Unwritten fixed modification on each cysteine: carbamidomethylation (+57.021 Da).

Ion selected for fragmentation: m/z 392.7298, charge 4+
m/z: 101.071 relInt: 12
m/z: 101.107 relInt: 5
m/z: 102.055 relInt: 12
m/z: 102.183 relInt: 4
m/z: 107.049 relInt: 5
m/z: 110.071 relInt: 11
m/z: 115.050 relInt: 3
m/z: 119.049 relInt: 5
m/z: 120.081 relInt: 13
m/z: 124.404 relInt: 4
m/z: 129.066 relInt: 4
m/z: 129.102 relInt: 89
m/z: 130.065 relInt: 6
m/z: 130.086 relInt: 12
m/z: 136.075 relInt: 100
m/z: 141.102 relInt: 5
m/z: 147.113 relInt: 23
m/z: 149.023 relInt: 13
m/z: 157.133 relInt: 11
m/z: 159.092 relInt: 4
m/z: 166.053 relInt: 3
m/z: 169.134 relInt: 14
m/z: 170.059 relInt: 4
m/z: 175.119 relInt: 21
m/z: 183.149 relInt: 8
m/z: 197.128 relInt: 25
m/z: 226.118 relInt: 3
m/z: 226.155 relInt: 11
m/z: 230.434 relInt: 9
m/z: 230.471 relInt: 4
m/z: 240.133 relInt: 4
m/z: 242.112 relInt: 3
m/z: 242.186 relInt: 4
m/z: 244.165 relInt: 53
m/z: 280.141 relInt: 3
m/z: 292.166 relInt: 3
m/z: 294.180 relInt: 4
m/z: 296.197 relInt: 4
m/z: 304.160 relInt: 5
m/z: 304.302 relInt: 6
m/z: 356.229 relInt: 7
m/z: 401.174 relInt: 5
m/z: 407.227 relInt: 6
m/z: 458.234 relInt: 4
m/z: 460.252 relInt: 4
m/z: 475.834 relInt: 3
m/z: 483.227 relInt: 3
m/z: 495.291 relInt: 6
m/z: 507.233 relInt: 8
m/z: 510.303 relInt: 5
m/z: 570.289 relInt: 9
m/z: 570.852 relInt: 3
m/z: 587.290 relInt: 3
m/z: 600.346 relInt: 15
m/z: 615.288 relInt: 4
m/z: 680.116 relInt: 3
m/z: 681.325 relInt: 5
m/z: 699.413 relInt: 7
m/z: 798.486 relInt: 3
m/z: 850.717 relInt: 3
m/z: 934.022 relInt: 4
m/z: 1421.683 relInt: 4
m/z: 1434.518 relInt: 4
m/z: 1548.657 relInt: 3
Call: KVQPGYPVVPAEKR
Chance of being right: 90%
Mods: none
Calculated monoisotopic mass: 1566.8882 Da
Mass error: +1.2 ppm
Explained intensity: 30%
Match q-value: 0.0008
Observed mass: 1566.890 Da
Order taken from the database: K1-Q3, P4-G5, Y6-P7, P10-K13
Fragment assignments: 101.07 Q immonium, 101.11 a1, 102.06 E immonium, 136.08 Y immonium, 175.12 y1, 292.17 y5-NH3 2+, 296.20 internal PVV, 356.23 b3, 510.30 b5, 600.35 y5, 699.41 y6, 798.49 y7

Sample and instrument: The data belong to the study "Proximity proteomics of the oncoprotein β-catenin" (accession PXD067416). The sample originates from Homo sapiens. Conditions of this sample: strain: HEK293T; material: cells, streptavidin pull-down of biotinylated proteins; treatment: biotin; dose: 500 µM biotin; time: 3 h biotin labelling; medium: DMEM with 10% fetal bovine serum. The proteins had been digested by trypsin. Fragmentation: HCD; instrument: LTQ Orbitrap Velos.